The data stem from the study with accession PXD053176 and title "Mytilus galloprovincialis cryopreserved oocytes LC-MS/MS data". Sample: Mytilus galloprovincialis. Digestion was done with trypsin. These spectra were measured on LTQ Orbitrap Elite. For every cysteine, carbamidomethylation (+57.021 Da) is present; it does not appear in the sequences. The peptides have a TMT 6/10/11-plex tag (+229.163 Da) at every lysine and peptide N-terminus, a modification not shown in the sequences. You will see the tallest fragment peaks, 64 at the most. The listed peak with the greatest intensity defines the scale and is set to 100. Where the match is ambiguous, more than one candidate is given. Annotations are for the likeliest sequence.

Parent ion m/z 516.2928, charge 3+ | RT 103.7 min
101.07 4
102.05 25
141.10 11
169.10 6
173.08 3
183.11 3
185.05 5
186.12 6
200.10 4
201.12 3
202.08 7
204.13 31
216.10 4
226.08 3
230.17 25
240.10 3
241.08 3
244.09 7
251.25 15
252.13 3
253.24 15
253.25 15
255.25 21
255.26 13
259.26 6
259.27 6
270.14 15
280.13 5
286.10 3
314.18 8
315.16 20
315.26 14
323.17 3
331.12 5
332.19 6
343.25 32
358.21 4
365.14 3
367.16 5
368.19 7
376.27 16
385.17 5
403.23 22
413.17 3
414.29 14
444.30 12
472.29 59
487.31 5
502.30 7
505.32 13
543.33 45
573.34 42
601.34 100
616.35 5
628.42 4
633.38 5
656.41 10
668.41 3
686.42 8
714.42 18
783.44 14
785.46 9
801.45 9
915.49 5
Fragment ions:
mz,ion
101.07,Q immonium
102.05,E immonium
230.17,whole tag
315.26,a1
343.25,b1
376.27,y1
414.29,b2
487.31,y2-18
505.32,y2
543.33,b3
616.35,y3-17
628.42,a4
633.38,y3
656.41,b4
785.46,b5
Assignment: LAEIEEQEK
Est. probability: 0.99
Molecular formula: C62[13C]8H117N13[15N]2O23
Calculated monoisotopic mass: 1545.8656 Da
Share of listed intensity explained: 28%
Cleavages seen: 8 of 8
From protein: ZP domain-containing protein (MGAL_10B089244, A0A8B6GJD2)
Taxon: Mytilus galloprovincialis
Cleavage: one end was not made by the enzyme
Residues whose order the peaks leave open: none